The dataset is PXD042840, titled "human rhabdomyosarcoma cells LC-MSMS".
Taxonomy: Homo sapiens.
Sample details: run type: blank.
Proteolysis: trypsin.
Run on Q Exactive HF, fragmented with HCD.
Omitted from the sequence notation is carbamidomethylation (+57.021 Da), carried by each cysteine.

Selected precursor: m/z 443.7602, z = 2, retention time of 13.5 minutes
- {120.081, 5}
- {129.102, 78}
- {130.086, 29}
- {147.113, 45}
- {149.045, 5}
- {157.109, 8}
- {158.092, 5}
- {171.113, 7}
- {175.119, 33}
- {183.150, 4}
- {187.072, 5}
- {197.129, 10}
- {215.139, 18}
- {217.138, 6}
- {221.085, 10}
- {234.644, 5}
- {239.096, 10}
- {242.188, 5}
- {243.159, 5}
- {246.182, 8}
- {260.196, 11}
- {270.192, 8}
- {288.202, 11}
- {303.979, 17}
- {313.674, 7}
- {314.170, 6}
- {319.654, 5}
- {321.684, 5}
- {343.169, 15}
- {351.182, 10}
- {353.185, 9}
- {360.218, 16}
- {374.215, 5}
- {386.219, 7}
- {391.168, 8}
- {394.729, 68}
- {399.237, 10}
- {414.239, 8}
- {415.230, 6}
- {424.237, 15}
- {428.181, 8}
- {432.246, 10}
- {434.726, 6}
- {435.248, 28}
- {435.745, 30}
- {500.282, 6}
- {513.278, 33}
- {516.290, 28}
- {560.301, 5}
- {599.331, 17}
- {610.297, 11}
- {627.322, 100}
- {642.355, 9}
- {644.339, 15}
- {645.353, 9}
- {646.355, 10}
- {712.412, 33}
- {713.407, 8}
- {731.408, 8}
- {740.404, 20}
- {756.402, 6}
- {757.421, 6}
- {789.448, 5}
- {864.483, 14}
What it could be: {"RLNENLK": "65%"}
Neutral mass: 885.506 Da
Explained peaks:
y1-H2O	129.102
y1-NH3	130.086
y1	147.113
y2-H2O	242.188
y2	260.196
b2	270.192
parent-NH3^2	435.248
b4	513.278
b5-NH3	610.297
b5	627.322
a6	712.412
b6	740.404